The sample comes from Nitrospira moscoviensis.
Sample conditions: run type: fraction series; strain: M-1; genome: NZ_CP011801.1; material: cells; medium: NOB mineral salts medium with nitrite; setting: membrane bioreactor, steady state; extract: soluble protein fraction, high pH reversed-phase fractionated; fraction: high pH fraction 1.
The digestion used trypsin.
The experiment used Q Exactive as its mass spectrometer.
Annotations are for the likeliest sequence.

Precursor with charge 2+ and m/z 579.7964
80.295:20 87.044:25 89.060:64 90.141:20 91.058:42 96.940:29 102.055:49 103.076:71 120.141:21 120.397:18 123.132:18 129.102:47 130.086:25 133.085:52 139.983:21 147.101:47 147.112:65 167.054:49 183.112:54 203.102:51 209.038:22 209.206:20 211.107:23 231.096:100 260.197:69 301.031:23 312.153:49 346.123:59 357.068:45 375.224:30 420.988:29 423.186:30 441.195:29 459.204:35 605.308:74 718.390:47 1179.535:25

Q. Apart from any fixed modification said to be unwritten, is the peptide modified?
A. Yes; cyclisation to pyroglutamate on the N-terminus.

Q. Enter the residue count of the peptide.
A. 10 residues.

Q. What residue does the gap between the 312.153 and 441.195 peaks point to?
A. The difference is 129.042, which corresponds to glutamate (E), residue mass 129.043.

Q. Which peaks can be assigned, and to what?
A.
ion	m/z
y_5	605.308
y_2	260.197
y_1	147.112
internal TED	346.123
a_2	183.112
b_3	312.153
imm. E	102.055
y_6	718.390
y_1-H2O	129.102
internal LTED	459.204
b_4-H2O	423.186
y_3	375.224
b_4	441.195
y_1-NH3	130.086
b_2	211.107

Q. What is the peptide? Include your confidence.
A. (-17.03)-QVTELTEDIK, confident

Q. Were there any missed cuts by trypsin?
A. Count: 0.

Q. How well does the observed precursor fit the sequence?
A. The deviation from the calculated m/z of 579.7981 is -2.9 ppm.

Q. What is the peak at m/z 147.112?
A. The annotation at m/z 147.112 is y_1, which stands for the last residue (K), charge 1+.

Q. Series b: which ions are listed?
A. b2, b3 and b4.